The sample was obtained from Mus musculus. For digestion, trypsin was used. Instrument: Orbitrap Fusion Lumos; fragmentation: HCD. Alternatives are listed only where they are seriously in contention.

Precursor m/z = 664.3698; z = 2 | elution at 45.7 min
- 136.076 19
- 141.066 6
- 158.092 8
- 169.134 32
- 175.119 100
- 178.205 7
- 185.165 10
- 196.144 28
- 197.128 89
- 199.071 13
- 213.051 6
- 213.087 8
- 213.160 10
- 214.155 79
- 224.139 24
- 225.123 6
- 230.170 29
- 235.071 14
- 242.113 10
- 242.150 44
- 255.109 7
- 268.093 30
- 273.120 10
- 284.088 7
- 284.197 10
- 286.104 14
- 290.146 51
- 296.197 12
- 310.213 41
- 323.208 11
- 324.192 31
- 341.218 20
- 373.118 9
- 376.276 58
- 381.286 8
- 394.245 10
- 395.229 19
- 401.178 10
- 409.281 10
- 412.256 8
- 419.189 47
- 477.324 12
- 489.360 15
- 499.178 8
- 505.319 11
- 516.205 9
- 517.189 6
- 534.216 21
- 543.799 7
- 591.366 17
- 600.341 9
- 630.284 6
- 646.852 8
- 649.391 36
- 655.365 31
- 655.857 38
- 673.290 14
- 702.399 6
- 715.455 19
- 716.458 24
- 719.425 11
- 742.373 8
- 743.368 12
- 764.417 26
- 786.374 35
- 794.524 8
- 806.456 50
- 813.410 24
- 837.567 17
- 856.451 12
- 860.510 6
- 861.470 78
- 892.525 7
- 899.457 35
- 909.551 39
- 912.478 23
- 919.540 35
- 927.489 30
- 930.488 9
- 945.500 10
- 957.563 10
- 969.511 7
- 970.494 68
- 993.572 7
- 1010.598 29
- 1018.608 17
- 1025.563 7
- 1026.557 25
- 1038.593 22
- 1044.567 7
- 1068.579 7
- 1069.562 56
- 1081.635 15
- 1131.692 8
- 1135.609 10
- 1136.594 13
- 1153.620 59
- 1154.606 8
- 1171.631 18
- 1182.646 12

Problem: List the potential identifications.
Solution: QLVALLRDEDR
Chance of being right: 99%

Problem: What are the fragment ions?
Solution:
ion	m/z
y1	175.119
y2	290.146
y3	419.189
y4	534.216
y9(2+)	543.799
y10(2+)	600.341
b2	242.150
b3	341.218
b4	412.256
b7	794.524
b8	909.551
b9	1038.593
b10	1153.620
y1-NH3	158.092
y2-NH3	273.120
y3-H2O	401.178
y4-H2O	516.205
y4-NH3	517.189
y5-NH3	673.290
y6-NH3	786.374
y7-NH3	899.457
y8-H2O	969.511
y8-NH3	970.494
y9-H2O	1068.579
y9-NH3	1069.562
y10-NH3	1182.646
b2-H2O	224.139
b2-NH3	225.123
b3-H2O	323.208
b3-NH3	324.192
b4-H2O	394.245
b4-NH3	395.229
b8-NH3	892.525
b10-H2O	1135.609
b10-NH3	1136.594
a2	214.155
a9	1010.598
p-H2O(2+)	655.365
p-NH3(2+)	655.857
int. LV-CO	185.165
int. LV	213.160
int. LVA	284.197